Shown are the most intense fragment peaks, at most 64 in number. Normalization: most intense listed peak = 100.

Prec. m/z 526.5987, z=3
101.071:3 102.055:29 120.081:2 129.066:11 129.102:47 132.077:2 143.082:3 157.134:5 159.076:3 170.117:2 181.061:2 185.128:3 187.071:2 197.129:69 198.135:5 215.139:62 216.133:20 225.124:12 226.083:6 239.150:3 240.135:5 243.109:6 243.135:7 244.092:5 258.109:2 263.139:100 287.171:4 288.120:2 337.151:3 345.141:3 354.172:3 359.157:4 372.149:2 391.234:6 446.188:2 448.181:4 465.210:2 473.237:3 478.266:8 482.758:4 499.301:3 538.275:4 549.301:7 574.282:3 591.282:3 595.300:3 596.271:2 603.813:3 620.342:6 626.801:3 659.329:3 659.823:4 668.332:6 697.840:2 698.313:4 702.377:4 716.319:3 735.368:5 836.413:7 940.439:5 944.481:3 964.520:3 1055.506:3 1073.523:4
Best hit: EIENQKTDAASKPF
Match confidence: almost certain, 99%
Mods: none
Elemental formula: C68H108N18O25
Precursor mass error: +0.6 ppm
Share of listed intensity explained: 64%
Backbone bonds with an ion: 10 of 13
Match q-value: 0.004
Cleavage: one end was not made by the enzyme
Assignments: imm(Q) (101.071); a1+ (102.055); imm(F) (120.081); internal AA (143.082); internal AS (159.076); internal DA (187.071); a2+ (215.139); internal SK (216.133); b2-H2O+ (225.124); internal EN-H2O (226.083); internal NQ (243.109); b2+ (243.135); internal EN (244.092); internal DAA (258.109); y2+ (263.139); internal ASK (287.171); internal TDA (288.120); internal DAAS (345.141); internal TDAA (359.157); internal ENQ (372.149); y3+ (391.234); internal QKTD (473.237); y4+ (478.266); y9++ (482.758); y10-NH3++ (538.275); y5+ (549.301); y11-NH3++ (595.300); b5-H2O+ (596.271); y11++ (603.813); y6+ (620.342); y12-H2O++ (659.329); y12-NH3++ (659.823); y12++ (668.332); y7+ (735.368); y8+ (836.413); b8-H2O+ (940.439); y9+ (964.520)

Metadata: The material is from Homo sapiens. Digestion of the proteins employed trypsin. Instrument: LTQ Orbitrap Elite; fragmentation: HCD.